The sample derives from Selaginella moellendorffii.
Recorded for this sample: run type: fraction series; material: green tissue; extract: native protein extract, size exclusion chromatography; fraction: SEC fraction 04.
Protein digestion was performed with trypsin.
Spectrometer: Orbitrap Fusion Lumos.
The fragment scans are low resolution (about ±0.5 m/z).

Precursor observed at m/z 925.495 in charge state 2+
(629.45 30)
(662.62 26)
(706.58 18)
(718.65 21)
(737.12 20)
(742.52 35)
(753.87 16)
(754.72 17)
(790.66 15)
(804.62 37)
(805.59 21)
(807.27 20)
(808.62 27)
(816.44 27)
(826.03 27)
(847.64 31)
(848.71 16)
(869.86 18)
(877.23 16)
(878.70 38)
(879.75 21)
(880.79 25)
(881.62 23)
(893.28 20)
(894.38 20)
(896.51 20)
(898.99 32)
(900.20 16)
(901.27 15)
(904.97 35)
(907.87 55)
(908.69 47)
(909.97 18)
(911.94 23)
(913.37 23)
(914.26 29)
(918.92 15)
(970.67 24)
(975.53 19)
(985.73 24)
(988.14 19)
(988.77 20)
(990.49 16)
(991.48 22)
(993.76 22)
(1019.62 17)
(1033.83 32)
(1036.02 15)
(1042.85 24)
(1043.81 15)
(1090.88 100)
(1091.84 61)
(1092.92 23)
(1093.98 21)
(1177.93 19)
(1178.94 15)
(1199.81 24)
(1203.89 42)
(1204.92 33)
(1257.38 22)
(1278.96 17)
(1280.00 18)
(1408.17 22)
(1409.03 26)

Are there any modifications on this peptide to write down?
No, there is none to report.

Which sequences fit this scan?
ELTVGFLGDAGQFNLLR
Match probability: 0.99

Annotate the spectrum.
b6-18: 629.45
y5: 662.62
b7-18: 742.52
y6: 790.66
y15^2: 804.62
y7: 847.64
y7 isotope: 848.71
b10-18: 985.73
y9: 1033.83
y10: 1090.88
y10 isotope: 1091.84
y11: 1203.89
y11 isotope: 1204.92

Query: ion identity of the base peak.
The ion observed at m/z 1090.88 is y10. It represents the last 10 residues (GDAGQFNLLR), charge 1+.